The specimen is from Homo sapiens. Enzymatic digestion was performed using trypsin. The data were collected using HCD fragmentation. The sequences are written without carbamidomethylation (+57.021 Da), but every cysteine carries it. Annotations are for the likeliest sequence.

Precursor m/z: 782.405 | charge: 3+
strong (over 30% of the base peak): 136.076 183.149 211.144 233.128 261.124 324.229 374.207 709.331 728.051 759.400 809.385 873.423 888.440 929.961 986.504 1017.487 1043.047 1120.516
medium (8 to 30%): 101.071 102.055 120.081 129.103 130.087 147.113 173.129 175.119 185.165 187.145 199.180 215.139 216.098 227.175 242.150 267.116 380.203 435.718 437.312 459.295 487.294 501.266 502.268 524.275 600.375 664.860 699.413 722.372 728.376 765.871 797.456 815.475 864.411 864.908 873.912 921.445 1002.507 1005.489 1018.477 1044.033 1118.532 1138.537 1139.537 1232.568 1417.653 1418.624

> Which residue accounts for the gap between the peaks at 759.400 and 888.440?
Measured gap 129.040 versus residue mass 129.043: a match to glutamate (E).

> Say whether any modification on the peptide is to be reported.
The answer is no.

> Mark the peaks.
759.400 y6 | 136.076 Y immonium | 929.961 y16++ | 261.124 b2 | 986.504 y17++ | 211.144 internal-PL | 324.229 internal-PLL | 1043.047 y18++ | 888.440 y7 | 873.423 y15++ | 728.051 y19+++ | 1017.487 y8 | 809.385 y14++ | 233.128 a2 | 183.149 internal-PL-CO | 374.207 b3 | 709.331 y12++ | 864.908 y15-NH3++ | 380.203 y6++ | 129.103 y1-H2O | 487.294 b4 | 147.113 y1 | 101.071 Q immonium | 459.295 a4 | 1118.532 y9 | 1417.653 y12 | 130.087 y1-NH3 | 1232.568 y10 | 815.475 b7 | 765.871 y13++ | 864.411 y15-H2O++ | 102.055 E immonium | 242.150 internal-LQ | 435.718 y7-H2O++ | 437.312 internal-PLLL | 216.098 internal-QS | 600.375 b5 | 227.175 internal-LL | 797.456 b7-H2O | 199.180 internal-LL-CO | 921.445 y16-NH3++

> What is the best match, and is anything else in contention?
YPLLLQSIGQNTEEPTEREK (0.99)